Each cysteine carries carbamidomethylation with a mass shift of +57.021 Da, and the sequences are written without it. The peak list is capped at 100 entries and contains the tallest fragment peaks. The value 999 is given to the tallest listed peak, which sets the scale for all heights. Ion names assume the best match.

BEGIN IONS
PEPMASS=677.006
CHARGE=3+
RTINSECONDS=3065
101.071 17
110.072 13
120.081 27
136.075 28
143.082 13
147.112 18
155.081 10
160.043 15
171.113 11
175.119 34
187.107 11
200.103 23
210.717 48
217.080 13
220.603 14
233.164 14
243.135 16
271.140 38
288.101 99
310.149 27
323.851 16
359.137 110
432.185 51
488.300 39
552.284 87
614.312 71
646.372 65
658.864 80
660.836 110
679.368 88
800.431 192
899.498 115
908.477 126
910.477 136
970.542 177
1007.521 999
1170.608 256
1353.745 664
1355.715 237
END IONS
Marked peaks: 101.07: Imm-Q, 143.08: b2+, 175.12: y1+, 271.14: b3+, 800.43: y7+, 899.50: y8+, 970.54: y9+, 1170.61: y11+
Hits:
1) AAQAAMESVAEAVEEAKPAR [90%]
Modified residues: none
Chemical formula: C84H141N25O31S
Theoretical neutral mass: 2027.9946 Da
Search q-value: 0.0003
Protein: Methyl-accepting transducer domain-containing protein (CHLRE_07g334900v5, A0A2K3DK43)
Residues: 772-791

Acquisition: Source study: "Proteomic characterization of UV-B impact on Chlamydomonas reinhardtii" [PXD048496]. organism=Chlamydomonas reinhardtii. The sample: material: cells, membrane-enriched pellet; treatment: control (UV-B blocked); time: 16 h; medium: High Salt Medium. The sample was digested using trypsin. Acquisition instrument: Q Exactive HF.